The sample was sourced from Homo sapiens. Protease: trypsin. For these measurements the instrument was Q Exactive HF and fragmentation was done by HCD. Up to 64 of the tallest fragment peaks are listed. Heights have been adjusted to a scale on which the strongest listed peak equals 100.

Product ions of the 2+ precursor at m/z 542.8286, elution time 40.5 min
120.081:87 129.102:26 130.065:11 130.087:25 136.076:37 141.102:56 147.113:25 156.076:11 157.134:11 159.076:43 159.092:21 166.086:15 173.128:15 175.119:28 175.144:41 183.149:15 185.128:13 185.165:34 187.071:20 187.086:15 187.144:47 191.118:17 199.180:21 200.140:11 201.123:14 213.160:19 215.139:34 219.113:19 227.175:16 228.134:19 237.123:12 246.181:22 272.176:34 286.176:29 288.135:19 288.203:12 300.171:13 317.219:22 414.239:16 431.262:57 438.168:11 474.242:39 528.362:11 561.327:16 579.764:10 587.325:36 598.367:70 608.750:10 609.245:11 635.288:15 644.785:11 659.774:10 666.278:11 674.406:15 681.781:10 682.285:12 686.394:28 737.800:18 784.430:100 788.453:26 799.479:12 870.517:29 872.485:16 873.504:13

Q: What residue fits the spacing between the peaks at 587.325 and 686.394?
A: The gap is 99.069, which matches valine (V), residue mass 99.068.

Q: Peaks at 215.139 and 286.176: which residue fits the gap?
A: The residue mass of alanine (A) is 71.037, which matches the gap of 71.037.

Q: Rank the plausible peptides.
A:
#1 TIALVLGGGGAR - 0.99

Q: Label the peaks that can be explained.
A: 175.119: y_1, 474.242: y_6, 587.325: y_7, 686.394: y_8, 799.479: y_9, 870.517: y_10, 215.139: b_2, 286.176: b_3, 187.144: a_2

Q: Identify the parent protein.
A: Patatin-like phospholipase domain-containing protein 6 (PNPLA6, Q8IY17), residues 978 to 989.